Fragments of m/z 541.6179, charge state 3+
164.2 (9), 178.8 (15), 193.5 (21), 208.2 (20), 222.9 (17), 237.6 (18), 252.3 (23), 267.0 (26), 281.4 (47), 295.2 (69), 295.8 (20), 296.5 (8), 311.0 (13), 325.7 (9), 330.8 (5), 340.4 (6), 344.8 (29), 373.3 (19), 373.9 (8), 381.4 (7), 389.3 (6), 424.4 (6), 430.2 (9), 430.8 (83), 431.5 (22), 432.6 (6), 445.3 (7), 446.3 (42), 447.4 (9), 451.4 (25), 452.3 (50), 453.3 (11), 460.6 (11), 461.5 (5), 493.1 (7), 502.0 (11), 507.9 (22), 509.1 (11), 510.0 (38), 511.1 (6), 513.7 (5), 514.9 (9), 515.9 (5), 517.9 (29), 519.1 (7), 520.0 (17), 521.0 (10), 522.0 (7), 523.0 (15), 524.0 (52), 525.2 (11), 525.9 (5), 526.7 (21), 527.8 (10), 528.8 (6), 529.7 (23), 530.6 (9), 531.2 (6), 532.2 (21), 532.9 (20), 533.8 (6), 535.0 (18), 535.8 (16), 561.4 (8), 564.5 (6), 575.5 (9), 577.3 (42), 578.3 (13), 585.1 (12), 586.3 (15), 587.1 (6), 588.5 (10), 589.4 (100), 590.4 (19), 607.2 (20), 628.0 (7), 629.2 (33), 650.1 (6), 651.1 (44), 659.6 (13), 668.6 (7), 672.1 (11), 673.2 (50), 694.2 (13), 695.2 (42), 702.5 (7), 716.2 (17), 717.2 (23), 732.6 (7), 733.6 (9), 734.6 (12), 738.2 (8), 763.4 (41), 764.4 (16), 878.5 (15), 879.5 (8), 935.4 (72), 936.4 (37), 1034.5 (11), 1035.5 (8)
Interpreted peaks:
295.2 b2^2
344.8 b3^2
373.3 b4^2 or y6-H2O^2
389.3 y3
424.4 a1
430.8 b5^2
446.3 y4
447.4 y4 13C
452.3 b1
453.3 b1 13C
517.9 y9^2
524.0 b6^2
561.4 a2
577.3 y5
578.3 y5 13C
586.3 y10^2
589.4 b2 or b7^2
763.4 y6
764.4 y6 13C
878.5 y7
879.5 y7 13C
935.4 y8
936.4 y8 13C
1034.5 y9
1035.5 y9 13C
Putative peptide: [+304.2071]-FHVGDWMGTIR
Certainty: 99%
Competing matches: none
Precursor error: -2.5 ppm
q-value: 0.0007
Protein's organism: Homo sapiens
Neutral mass: 1621.832 Da
Residues the ladder does not order: T9-R11

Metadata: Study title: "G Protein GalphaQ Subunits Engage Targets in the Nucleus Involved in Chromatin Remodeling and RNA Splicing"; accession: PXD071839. Source species: Homo sapiens. Sample conditions: strain: HEK293A; material: cells; extract: streptavidin pulldown of biotinylated proteins; multiplexed conditions: Galphaq(Q209L)-TurboID, Galphaq(wild type)-TurboID, TurboID-CaaX control. Enzyme used for proteolysis: trypsin. Run on Orbitrap Fusion, fragmented with CID. Fragment m/z values are accurate only to about 0.5.